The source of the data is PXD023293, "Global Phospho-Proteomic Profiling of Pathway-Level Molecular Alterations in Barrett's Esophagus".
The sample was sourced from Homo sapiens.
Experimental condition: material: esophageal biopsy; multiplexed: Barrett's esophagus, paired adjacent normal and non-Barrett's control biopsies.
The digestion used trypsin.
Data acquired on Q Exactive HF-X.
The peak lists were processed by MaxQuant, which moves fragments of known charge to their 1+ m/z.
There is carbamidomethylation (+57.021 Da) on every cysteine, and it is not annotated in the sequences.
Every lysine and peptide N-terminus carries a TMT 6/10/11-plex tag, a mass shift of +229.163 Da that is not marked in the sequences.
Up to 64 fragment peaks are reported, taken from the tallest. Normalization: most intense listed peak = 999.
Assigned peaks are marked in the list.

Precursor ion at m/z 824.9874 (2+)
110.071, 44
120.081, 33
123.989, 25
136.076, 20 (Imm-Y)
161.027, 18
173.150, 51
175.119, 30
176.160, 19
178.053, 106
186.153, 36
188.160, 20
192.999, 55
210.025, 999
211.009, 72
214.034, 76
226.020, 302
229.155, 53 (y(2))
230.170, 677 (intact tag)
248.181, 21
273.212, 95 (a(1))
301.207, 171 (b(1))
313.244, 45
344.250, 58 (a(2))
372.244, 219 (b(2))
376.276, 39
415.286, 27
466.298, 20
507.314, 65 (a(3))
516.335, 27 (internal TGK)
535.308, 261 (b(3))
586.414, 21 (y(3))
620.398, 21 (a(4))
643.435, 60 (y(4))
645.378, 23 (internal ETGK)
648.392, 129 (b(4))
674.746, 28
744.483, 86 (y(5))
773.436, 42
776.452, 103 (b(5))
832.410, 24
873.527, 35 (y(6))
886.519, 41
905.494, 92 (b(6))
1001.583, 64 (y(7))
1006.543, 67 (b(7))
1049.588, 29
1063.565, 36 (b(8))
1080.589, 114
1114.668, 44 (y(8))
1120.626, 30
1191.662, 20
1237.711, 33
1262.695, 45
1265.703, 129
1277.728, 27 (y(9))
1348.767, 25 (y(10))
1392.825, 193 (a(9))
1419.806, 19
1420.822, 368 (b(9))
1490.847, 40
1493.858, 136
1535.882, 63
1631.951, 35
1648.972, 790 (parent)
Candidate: AAYLQETGKPL
Confidence: 0.99
Other contenders: none
Mods: only the fixed ones
Chemical formula: C70[13C]8H127N15[15N]2O21
Calculated monoisotopic mass: 1647.9602 Da
Protein match: Annexin A1 (ANXA1, P04083)
Taxon: Homo sapiens
Measured neutral mass: 1647.960 Da
Termini: one end was not made by the enzyme